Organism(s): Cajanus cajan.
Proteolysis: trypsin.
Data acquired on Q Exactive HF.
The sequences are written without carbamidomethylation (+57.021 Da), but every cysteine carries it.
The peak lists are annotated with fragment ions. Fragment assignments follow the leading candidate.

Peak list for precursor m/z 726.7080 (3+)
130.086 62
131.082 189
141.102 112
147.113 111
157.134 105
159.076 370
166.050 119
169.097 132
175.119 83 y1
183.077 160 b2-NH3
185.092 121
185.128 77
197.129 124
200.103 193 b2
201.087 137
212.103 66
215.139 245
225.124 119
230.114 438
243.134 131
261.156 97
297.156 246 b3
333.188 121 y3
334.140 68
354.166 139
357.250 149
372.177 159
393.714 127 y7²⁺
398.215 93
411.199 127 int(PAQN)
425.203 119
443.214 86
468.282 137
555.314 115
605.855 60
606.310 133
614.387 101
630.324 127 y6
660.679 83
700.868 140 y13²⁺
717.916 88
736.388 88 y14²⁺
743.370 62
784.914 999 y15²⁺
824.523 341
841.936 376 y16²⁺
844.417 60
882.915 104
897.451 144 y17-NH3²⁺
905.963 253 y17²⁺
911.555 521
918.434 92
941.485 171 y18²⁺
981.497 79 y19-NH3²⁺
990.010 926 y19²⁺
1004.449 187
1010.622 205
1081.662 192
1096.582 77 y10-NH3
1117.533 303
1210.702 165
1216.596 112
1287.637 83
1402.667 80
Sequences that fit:
#1 AQPAQNPAGMVLVDRPAEGTR (99%)
Modified residues: none; Molecular formula: C91H152N30O30S; Calculated monoisotopic mass: 2177.1011 Da; Precursor mass error: +0.5 ppm; Matched intensity: 40%; Bonds covered: 11 of 20; Protein match: Ras-related protein RHN1 (KK1_020244, A0A151U9N0); Location: 179-199; Order taken from the database: A1-Q2, G9-D14, P16-E18, G19-T20